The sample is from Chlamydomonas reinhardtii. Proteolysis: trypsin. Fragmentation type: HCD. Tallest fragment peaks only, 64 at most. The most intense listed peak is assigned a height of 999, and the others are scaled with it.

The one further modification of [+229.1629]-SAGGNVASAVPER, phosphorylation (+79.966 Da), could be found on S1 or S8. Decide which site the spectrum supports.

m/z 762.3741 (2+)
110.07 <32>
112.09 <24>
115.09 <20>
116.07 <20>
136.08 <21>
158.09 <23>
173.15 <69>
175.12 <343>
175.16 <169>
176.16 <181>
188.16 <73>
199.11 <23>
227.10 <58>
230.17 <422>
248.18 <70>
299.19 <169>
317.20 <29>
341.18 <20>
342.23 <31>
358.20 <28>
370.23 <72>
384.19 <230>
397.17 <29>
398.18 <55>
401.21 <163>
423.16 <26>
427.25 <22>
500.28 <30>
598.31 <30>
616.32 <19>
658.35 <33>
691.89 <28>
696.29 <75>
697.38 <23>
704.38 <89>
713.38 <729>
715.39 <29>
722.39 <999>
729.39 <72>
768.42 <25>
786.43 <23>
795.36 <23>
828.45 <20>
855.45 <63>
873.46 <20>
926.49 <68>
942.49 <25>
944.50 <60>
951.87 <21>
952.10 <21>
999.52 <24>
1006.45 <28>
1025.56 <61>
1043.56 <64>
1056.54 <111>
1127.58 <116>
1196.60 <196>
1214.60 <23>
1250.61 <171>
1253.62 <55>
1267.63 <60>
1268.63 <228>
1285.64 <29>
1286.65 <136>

Site = S1; peptide = [+229.1629]-S[+79.9663]AGGNVASAVPER. When tested against b5 at 696.29, y11 at 1056.54 and y12 at 1127.58, the placement at S1 holds and the placement at S8 does not.

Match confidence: 99%
Ion assignments: 175.12: y1 | 401.21: y3 | 500.28: y4 | 658.35: y6 | 729.39: y7 | 828.45: y8 | 942.49: y9 | 999.52: y10 | 1056.54: y11 | 1127.58: y12 | 397.17: b1 | 696.29: b5 | 795.36: b6 | 158.09: y1-NH3 | 384.19: y3-NH3 | 370.23: b2-H3PO4 | 427.25: b3-H3PO4 | 598.31: b5-H3PO4 | 697.38: b6-H3PO4 | 768.42: b7-H3PO4 | 855.45: b8-H3PO4 | 926.49: b9-H3PO4 | 1006.45: b9-H2O | 1025.56: b10-H3PO4 | 713.38: prec-H3PO4²⁺ | 112.09: immonium R-NH3 | 230.17: whole tag